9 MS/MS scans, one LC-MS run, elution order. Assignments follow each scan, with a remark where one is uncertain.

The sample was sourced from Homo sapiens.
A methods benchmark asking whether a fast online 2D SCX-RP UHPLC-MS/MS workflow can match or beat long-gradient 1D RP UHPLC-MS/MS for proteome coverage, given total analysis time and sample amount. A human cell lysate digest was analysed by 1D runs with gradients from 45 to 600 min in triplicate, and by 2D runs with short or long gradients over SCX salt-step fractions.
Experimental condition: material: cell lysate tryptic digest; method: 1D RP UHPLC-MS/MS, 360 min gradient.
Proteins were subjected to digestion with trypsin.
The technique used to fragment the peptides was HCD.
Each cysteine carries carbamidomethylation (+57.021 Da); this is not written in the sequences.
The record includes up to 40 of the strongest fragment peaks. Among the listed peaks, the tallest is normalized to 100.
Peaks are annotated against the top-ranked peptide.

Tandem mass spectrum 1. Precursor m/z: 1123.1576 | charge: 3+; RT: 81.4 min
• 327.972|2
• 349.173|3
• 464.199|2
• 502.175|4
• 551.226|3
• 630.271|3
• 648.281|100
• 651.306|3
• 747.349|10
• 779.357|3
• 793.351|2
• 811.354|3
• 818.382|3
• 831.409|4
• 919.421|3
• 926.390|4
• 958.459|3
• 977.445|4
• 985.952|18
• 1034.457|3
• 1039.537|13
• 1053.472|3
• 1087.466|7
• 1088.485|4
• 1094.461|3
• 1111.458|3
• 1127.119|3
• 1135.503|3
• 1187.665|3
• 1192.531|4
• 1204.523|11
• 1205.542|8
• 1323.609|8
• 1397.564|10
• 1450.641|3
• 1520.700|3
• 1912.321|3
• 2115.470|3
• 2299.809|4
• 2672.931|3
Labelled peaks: 349.173 is y3+; 464.199 is y4+; 551.226 is y5+; 648.281 is y6+; 747.349 is y7+; 818.382 is y8+; 919.421 is y9+; 1034.457 is y10+; 1135.503 is y11+; 1192.531 is y12+; 1520.700 is y15+; 985.952 is y20++; 811.354 is b8+; 926.390 is b9+; 1111.458 is b11+; 1397.564 is b14+; 630.271 is y6-H2O+; 977.445 is y20-NH3++; 793.351 is b8-H2O+; 502.175 is internal PSDSD
Rank 1: NAEQN(deam)GPVDGQGDNPGPQAAEQGTDTAVPSDSDK, 55% / N(deam)AEQNGPVDGQGDNPGPQAAEQGTDTAVPSDSDK, 30% / NAEQ(deam)NGPVDGQGDNPGPQAAEQGTDTAVPSDSDK, 5%

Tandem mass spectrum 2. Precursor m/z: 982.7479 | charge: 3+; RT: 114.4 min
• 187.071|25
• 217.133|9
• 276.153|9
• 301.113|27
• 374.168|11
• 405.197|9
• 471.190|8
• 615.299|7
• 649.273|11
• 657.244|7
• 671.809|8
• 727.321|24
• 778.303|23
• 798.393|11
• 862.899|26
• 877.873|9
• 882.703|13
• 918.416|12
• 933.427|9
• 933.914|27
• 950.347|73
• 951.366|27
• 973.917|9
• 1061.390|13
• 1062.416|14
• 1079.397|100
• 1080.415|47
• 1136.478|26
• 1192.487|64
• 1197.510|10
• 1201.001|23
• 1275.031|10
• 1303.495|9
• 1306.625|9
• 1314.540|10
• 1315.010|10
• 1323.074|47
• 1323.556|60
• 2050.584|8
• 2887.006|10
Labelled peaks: 276.153 is y2+; 405.197 is y3+; 649.273 is y5+; 778.303 is y6+; 950.347 is y8+; 1079.397 is y9+; 1192.487 is y10+; 1136.478 is y19++; 1201.001 is y20++; 1323.074 is y22++; 187.071 is b2+; 301.113 is b3+; 933.914 is b16++; 1061.390 is y9-H2O+; 1303.495 is y11-NH3+; 1314.540 is y22-NH3++; 657.244 is b6-NH3+; 374.168 is internal PFE
Rank 1: GENPFEIQDHSQDQQIEGDEEDEEK selected as M+1, 90%
Modified residues: none; Explained intensity: 59%

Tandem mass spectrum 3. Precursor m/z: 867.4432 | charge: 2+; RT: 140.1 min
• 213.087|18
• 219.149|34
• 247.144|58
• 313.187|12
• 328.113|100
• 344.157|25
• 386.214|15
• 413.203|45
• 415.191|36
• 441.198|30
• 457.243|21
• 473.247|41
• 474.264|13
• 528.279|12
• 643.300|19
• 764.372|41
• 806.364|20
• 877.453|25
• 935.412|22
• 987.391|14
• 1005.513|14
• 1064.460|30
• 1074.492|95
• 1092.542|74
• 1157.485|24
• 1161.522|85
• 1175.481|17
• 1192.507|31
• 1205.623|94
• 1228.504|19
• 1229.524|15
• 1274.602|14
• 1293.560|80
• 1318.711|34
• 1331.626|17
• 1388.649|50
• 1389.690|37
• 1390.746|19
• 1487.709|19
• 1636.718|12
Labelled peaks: 386.214 is y3+; 473.247 is y4+; 764.372 is y6+; 877.453 is y7+; 1005.513 is y8+; 1092.542 is y9+; 1205.623 is y10+; 1318.711 is y11+; 328.113 is b3-NH3+; 313.187 is internal QAL
Rank 1: (ac)-SSQALLSQLYQSPNR, 99%
Modified residues: acetylation on the N-terminus; Explained intensity: 33%

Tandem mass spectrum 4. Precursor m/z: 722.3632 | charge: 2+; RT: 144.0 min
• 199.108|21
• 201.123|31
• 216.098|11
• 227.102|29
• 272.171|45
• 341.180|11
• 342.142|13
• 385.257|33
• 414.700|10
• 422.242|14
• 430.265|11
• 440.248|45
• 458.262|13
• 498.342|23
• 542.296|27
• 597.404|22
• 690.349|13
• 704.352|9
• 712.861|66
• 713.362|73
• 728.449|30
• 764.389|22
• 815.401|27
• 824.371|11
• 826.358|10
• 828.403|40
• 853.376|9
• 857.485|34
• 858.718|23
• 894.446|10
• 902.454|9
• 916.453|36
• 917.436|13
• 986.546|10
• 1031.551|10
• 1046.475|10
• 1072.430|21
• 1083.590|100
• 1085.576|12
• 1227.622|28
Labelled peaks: 272.171 is y2+; 385.257 is y3+; 498.342 is y4+; 597.404 is y5+; 728.449 is y6+; 857.485 is y7+; 986.546 is y8+; 1083.590 is y9+; 542.296 is y9++; 1227.622 is y11+; 216.098 is b2+; 342.142 is b4-H2O+; 712.861 is precursor-H2O++; 713.362 is precursor-NH3++; 199.108 is internal PE-CO; 227.102 is internal PE
Rank 1: QSGSPEEMVLLPR selected as M+1, 80% / Q(deam)SGSPEEMVLLPR, 5%

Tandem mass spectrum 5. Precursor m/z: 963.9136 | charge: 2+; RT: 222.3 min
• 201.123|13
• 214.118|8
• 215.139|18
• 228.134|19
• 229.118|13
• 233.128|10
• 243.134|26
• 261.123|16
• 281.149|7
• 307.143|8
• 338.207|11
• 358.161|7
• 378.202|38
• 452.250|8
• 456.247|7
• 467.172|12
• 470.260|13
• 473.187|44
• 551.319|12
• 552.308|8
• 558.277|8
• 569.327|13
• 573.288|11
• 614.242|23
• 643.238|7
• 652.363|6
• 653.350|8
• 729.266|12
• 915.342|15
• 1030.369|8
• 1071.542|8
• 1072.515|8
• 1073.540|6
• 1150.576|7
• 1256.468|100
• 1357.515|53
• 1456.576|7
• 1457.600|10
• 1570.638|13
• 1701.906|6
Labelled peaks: 307.143 is y2+; 467.172 is y3+; 614.242 is y4+; 729.266 is y5+; 915.342 is y6+; 1030.369 is y7+; 1256.468 is y9+; 1357.515 is y10+; 1456.576 is y11+; 1570.638 is y12+; 243.134 is b2+; 470.260 is b4+; 569.327 is b5+; 338.207 is b3-H2O+; 452.250 is b4-H2O+; 551.319 is b5-H2O+; 552.308 is b5-NH3+; 652.363 is b6-H2O+; 653.350 is b6-NH3+; 215.139 is a2+; 201.123 is internal VT; 214.118 is internal NV; 228.134 is internal LN; 643.238 is internal PEDWD
Rank 1: ELLNVTPEDWDFCCK selected as M+1, 90%
Modified residues: only the fixed ones; Explained intensity: 67%

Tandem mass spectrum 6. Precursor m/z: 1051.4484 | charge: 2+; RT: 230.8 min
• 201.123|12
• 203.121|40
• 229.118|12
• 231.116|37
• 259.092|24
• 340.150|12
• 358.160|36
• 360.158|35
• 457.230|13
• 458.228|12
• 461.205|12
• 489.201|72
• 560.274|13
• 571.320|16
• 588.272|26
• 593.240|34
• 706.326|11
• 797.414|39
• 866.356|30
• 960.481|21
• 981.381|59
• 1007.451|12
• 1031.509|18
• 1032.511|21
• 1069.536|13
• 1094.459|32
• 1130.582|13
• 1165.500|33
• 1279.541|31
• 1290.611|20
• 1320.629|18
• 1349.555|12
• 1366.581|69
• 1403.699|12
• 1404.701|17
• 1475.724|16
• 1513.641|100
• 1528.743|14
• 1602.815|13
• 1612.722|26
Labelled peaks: 593.240 is y5+; 706.326 is y6+; 866.356 is y7+; 981.381 is y8+; 1094.459 is y9+; 1165.500 is y10+; 1279.541 is y11+; 1366.581 is y12+; 1513.641 is y13+; 1612.722 is y14+; 231.116 is b2+; 360.158 is b3+; 489.201 is b4+; 588.272 is b5+; 1007.451 is b9+; 1349.555 is y12-NH3+; 203.121 is a2+; 461.205 is a4+; 560.274 is a5+; 201.123 is internal LS; 229.118 is internal VE; 259.092 is internal EE; 340.150 is internal VEE-H2O; 358.160 is internal VEE; 457.230 is internal VEEV
Rank 1: MVEEVFSNAIDCLSDEDK selected as M+1, 90%
Modified residues: only the fixed ones; Explained intensity: 75%

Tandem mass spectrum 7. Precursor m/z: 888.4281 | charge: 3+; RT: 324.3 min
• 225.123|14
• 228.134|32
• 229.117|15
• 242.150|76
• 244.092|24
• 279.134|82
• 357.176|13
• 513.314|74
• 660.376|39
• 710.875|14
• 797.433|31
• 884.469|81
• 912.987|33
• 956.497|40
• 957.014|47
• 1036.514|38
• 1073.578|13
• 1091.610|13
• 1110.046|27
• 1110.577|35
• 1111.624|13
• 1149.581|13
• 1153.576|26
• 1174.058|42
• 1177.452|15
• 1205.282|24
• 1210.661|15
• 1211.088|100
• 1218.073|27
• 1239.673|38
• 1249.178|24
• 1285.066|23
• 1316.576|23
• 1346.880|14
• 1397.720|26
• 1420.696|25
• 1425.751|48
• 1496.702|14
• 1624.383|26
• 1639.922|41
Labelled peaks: 513.314 is y4+; 660.376 is y5+; 797.433 is y6+; 884.469 is y7+; 1239.673 is y10+; 1425.751 is y11+; 1639.922 is y13+; 912.987 is y15++; 956.497 is y16++; 1036.514 is y17++; 1110.046 is y18++; 1153.576 is y19++; 1211.088 is y20++; 242.150 is b2+; 357.176 is b3+; 225.123 is b2-NH3+; 244.092 is internal QD
Rank 1: LQDSFCSGQTLWELLSHFPQIR selected as M+1, 90%
Modified residues: only the fixed ones; Explained intensity: 56%

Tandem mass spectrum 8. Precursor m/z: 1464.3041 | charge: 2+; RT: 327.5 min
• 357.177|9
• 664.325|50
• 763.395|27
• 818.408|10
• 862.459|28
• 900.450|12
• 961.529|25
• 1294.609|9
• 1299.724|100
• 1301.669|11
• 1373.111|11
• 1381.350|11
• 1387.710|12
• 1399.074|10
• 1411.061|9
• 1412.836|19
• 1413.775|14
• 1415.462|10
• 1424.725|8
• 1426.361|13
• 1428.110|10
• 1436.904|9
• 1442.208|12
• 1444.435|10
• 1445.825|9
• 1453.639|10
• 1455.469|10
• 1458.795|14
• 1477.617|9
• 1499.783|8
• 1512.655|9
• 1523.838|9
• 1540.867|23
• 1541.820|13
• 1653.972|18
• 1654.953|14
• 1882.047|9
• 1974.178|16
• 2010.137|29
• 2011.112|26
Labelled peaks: 664.325 is y7+; 763.395 is y8+; 862.459 is y9+; 961.529 is y10+; 1299.724 is y13+; 1540.867 is y15+; 1653.972 is y16+; 1882.047 is y18+; 2010.137 is y20+; 357.177 is b3+; 818.408 is b7+; 1523.838 is y15-NH3+; 900.450 is b8-NH3+
Rank 1: LQDVFNTVGADIIQLPQIVVVGTQSSGK selected as M+1, 70% / LQDVFN(deam)TVGADIIQLPQIVVVGTQSSGK, 20%

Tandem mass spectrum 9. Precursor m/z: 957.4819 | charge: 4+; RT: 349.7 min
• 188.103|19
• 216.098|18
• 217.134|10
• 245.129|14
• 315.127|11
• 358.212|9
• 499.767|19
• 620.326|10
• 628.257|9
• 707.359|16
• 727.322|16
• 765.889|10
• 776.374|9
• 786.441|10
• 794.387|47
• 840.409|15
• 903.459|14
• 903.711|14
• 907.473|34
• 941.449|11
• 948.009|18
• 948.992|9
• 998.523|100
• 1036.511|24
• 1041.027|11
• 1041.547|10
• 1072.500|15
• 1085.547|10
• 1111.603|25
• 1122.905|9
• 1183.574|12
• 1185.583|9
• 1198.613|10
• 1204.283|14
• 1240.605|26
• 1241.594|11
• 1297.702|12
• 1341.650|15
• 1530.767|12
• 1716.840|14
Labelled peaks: 786.441 is y7+; 998.523 is y9+; 499.767 is y9++; 1111.603 is y10+; 1297.702 is y11+; 948.009 is y17++; 1041.027 is y18++; 1122.905 is y29+++; 1204.283 is y31+++; 903.459 is y31++++; 216.098 is b2+; 188.103 is a2+; 358.212 is internal PFL; 903.711 is y31++++ isotope
Rank 1: NTPFLYDLVMTHALEWPSLTAQWLPDVTRPEGK selected as M+1, 80% / anything else, 20%